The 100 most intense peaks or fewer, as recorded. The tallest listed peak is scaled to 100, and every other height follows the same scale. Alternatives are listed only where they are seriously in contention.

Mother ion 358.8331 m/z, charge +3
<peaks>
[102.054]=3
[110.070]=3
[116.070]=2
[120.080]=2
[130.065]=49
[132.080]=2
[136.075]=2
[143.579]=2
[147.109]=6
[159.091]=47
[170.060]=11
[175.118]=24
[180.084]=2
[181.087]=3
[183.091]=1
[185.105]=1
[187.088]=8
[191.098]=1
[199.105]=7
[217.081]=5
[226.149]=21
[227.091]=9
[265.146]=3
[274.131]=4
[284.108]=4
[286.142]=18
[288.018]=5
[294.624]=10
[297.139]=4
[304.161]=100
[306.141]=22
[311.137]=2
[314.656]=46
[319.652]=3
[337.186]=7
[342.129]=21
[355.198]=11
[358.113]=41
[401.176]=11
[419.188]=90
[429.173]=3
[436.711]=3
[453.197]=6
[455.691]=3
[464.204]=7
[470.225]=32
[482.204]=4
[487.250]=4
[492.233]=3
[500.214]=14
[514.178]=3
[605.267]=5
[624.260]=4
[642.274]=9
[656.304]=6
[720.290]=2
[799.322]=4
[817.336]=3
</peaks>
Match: KPEDWDER
Confidence: 0.99
Not ruled out: none
Chemical formula: C46H67N13O17; Precursor mass error: -0.3 ppm; Matched intensity: 52%; Cleavages seen: 5 of 7; Source protein: Calreticulin (crt, Q0VJ74); Protein's organism: Heligmosomoides polygyrus
Identified fragments: immonium E at 102.054, y2-H2O 2+ at 143.579, immonium W at 159.091, y1 at 175.118, y4-NH3 2+ at 294.624, y2 at 304.161, b5-H2O 2+ at 319.652, b3-H2O at 337.186, int(PED) at 342.129, b3 at 355.198, y3-H2O at 401.176, y3 at 419.188, b4-NH3 at 453.197, b4 at 470.225, y4 at 605.267, b5 at 656.304, y5 at 720.290

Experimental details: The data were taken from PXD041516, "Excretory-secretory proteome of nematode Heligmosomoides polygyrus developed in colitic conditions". The sample was taken from Heligmosomoides polygyrus bakeri. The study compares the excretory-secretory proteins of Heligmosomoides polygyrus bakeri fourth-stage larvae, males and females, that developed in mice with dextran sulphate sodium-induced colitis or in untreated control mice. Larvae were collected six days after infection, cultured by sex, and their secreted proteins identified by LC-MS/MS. Sample conditions: material: excretory-secretory products; time: L4 stage (6 days post infection). Protease: trypsin. Which instrument? LTQ Orbitrap Elite.